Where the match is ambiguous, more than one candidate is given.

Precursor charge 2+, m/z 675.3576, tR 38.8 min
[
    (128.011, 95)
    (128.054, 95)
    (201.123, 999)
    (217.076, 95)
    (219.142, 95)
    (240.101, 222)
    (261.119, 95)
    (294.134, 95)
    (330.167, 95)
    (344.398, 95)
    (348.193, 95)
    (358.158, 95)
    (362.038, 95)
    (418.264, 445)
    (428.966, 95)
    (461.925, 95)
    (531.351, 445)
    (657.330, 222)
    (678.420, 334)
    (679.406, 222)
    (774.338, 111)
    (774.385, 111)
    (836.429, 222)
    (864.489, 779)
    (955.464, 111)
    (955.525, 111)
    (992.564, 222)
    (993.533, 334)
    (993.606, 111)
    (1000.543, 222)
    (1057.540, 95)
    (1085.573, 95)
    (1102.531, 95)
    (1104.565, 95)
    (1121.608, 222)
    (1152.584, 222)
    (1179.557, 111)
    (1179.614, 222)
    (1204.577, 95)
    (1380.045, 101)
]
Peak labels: 418.264 (y4), 531.351 (y5 +I), 678.420 (y6 +F), 864.489 (y7 +W), 992.564 (y8 +Q), 1121.608 (y9 +E), 358.158 (b3 +DLE), 1104.565 (y9-NH3), 201.123 (a2), 330.167 (a3)
Putative peptide: DLEQWFIGITK, high, 99%
Theoretical neutral mass: 1348.7027 Da
Precursor mass error: -1.5 ppm
Matched intensity: 48%
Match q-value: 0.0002
Neutral mass: 1348.701 Da

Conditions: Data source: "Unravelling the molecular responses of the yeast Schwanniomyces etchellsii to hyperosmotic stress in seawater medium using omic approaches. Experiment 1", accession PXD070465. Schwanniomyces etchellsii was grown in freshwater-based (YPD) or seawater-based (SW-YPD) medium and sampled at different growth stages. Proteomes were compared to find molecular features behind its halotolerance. Recorded for this sample: organism: Schwanniomyces etchellsii; strain: CECT 11406; material: yeast cells. Digested with trypsin. Spectra from TripleTOF 6600+.